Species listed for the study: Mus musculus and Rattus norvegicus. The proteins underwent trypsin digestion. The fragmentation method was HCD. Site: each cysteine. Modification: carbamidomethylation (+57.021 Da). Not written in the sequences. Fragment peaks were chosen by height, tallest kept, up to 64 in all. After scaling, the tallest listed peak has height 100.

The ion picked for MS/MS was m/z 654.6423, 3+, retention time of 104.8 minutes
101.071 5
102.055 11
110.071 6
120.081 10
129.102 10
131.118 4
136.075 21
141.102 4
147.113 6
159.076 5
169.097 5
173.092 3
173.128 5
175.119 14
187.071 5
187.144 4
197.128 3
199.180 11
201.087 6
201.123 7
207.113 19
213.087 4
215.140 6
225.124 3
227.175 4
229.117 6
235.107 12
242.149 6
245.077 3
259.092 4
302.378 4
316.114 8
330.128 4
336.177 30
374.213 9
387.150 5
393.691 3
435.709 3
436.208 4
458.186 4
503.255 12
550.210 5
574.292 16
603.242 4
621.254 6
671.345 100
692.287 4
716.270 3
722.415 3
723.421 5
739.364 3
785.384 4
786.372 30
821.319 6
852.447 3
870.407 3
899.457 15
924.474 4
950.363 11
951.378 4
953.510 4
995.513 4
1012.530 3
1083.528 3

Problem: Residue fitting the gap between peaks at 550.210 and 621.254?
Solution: That is a gap of 71.044, so it matches alanine (A) (residue mass 71.037).

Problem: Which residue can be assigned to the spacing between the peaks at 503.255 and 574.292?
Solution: Between the peaks lies a gap of 71.037, matching alanine (A), for which the residue mass is 71.037.

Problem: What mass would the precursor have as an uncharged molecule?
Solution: A neutral mass of 1960.905 Da follows from (m/z − 1.00728) × 3.

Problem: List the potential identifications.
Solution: {"AYADEAAEELLDPAEAQR": 0.99}

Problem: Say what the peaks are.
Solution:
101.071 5 immonium Q
102.055 11 immonium E
110.071 6 none
120.081 10 none
129.102 10 none
131.118 4 none
136.075 21 immonium Y
141.102 4 internal-PA-28
147.113 6 none
159.076 5 internal-AD-28
169.097 5 internal-PA
173.092 3 internal-EA-28
173.128 5 none
175.119 14 y1
187.071 5 internal-AD
187.144 4 none
197.128 3 none
199.180 11 internal-LL-28
201.087 6 internal-EA
201.123 7 internal-LD-28
207.113 19 a2
213.087 4 internal-DP
215.140 6 none
225.124 3 none
227.175 4 internal-LL
229.117 6 internal-LD
235.107 12 b2
242.149 6 none
245.077 3 internal-DE
259.092 4 internal-EE
302.378 4 none
316.114 8 internal-ADE
330.128 4 internal-AEE
336.177 30 y6(2+)
374.213 9 y3
387.150 5 internal-ADEA
393.691 3 y7(2+)
435.709 3 none
436.208 4 none
458.186 4 none
503.255 12 y4
550.210 5 b5
574.292 16 y5
603.242 4 b6-18
621.254 6 b6
671.345 100 y6
692.287 4 b7
716.270 3 none
722.415 3 none
723.421 5 none
739.364 3 none
785.384 4 none
786.372 30 y7
821.319 6 b8
852.447 3 none
870.407 3 none
899.457 15 y8
924.474 4 none
950.363 11 b9
951.378 4 b9 M+1
953.510 4 none
995.513 4 y9-17
1012.530 3 y9
1083.528 3 none

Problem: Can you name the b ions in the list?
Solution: b2, b5, b6, b7, b8 and b9.

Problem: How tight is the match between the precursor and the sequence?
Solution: Using the theoretical m/z of 654.6411, one obtains an error of +1.9 ppm.